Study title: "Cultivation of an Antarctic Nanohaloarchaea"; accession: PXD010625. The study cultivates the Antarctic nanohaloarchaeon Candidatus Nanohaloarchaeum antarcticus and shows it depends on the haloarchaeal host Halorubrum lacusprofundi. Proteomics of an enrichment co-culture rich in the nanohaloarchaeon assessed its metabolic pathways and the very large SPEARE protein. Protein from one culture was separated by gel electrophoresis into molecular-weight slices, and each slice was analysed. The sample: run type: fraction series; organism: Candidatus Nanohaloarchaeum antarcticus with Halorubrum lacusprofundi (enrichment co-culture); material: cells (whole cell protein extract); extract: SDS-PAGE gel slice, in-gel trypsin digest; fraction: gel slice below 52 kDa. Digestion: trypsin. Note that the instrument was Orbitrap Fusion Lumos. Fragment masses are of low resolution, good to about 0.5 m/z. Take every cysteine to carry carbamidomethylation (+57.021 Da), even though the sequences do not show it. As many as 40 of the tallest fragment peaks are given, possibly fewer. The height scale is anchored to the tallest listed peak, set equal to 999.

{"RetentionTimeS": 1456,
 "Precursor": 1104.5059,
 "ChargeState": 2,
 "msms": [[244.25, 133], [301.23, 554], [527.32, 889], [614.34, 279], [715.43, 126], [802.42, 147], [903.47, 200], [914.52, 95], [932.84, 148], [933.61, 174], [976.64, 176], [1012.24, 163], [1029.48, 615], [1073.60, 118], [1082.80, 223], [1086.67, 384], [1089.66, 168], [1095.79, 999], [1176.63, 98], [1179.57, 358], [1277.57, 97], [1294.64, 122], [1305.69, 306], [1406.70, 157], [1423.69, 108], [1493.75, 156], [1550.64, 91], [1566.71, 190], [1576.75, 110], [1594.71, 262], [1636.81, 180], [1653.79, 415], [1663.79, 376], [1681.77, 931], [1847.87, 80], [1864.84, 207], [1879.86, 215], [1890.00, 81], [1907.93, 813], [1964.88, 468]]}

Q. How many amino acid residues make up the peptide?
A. It contains 21 residues.

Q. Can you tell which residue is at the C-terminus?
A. K (lysine).

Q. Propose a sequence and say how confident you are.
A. GQASPTSREDFETSTSPEGPK [0.99]

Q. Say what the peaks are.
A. 244.25 y2, 301.23 y3, 527.32 y5, 614.34 y6, 715.43 y7, 802.42 y8, 903.47 y9, 914.52 b9, 932.84 y17++, 976.64 y18++, 1012.24 y19++, 1029.48 b10, 1095.79 parent-H2O++, 1176.63 b11, 1179.57 y11, 1277.57 y12-NH3 or a12, 1294.64 y12, 1305.69 b12, 1406.70 b13, 1423.69 y13, 1493.75 b14, 1566.71 a15, 1576.75 b15-H2O, 1594.71 b15, 1653.79 a16, 1663.79 b16-H2O, 1681.77 b16, 1847.87 y17-NH3, 1864.84 y17, 1879.86 a18, 1907.93 b18, 1964.88 b19

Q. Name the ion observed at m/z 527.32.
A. That peak, m/z 527.32, is y5: the last 5 residues (PEGPK), charge 1+.